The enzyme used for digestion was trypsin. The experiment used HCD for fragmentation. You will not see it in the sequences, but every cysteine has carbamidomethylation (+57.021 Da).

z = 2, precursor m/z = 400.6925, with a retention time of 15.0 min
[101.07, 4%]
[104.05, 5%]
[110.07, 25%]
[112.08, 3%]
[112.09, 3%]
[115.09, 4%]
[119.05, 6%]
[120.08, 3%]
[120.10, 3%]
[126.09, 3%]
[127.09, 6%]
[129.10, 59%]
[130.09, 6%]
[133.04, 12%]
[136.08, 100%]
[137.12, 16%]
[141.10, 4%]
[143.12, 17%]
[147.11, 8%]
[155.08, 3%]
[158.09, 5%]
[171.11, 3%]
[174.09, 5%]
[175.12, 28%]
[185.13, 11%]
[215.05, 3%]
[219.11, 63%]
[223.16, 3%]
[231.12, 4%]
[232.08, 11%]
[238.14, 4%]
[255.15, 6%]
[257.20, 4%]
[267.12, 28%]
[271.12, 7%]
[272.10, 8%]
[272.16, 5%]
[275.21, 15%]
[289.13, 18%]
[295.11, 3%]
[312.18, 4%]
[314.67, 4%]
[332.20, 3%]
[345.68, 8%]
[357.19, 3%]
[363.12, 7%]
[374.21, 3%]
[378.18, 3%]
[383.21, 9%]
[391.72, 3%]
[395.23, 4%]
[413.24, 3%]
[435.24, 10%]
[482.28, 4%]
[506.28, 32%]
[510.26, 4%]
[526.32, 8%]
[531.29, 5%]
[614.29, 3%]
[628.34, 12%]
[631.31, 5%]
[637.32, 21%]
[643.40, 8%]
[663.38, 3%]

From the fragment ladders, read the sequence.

At charge 2+, a precursor m/z of 400.6925 gives a neutral mass of 799.370 Da.

y ions: C-terminus first, starting mass water plus a proton (19.018):
y1 147.11: +128.09 = K
y2 275.21: +128.10 = K
y3 435.24: +160.03 = C(+57.02)
y4 506.28: +71.04 = A
y5 637.32: +131.04 = M
Spacing between the final y ion and MH+: 163.06 = Y

Spectrum assigned to YMACKK (calc. 799.372 Da).

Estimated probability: 99%
Ions assigned:
mz,ion
136.08,imm. Y
129.10,y1-H2O+
506.28,y4+
267.12,a2+
637.32,y5+
275.21,y2+
133.04,imm. C(cam)
435.24,y3+
147.11,y1+
363.12,MAC internal
130.09,y1-NH3+
104.05,imm. M
257.20,y2-H2O+
295.11,b2+